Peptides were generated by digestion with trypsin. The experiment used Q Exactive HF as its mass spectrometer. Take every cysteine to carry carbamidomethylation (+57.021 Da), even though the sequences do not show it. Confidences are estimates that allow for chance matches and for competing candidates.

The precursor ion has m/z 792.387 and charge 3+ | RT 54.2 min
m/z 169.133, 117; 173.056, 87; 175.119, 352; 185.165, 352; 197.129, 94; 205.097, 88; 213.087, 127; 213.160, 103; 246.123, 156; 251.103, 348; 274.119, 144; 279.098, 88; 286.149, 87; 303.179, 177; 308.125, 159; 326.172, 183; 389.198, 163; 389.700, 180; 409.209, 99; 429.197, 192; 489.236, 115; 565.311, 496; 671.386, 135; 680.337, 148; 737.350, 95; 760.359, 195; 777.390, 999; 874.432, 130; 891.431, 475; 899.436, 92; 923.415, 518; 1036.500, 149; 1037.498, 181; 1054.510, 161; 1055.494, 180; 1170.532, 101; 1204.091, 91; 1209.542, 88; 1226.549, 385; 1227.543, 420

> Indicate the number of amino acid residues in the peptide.
20 residues.

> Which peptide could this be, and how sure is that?
YPVETFADLLGDYNPDYVQR
Match confidence: almost certain, 99%
Alternative assignments: -

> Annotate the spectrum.
777.390	y6
923.415	b8
565.311	y4
891.431	y7
1227.543	y10+i
1226.549	y10
175.119	y1
251.103	internal DY-CO
760.359	y6-NH3
326.172	internal PVE
1037.498	b9+i
303.179	y2
389.198	y6²⁺
1054.510	y8
1036.500	b9
680.337	y5
213.087	internal PD
169.133	internal PV-CO
489.236	b4
737.350	b6
197.129	internal PV
279.098	internal DY
286.149	y2-NH3
173.056	internal GD

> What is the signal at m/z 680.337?
m/z: 680.337 | Ion: y5 | Description: the last 5 residues (DYVQR), charge 1+

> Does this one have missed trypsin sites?
Missed sites: 0.

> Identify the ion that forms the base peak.
mz=777.390; ion=y6; description=the last 6 residues (PDYVQR), charge 1+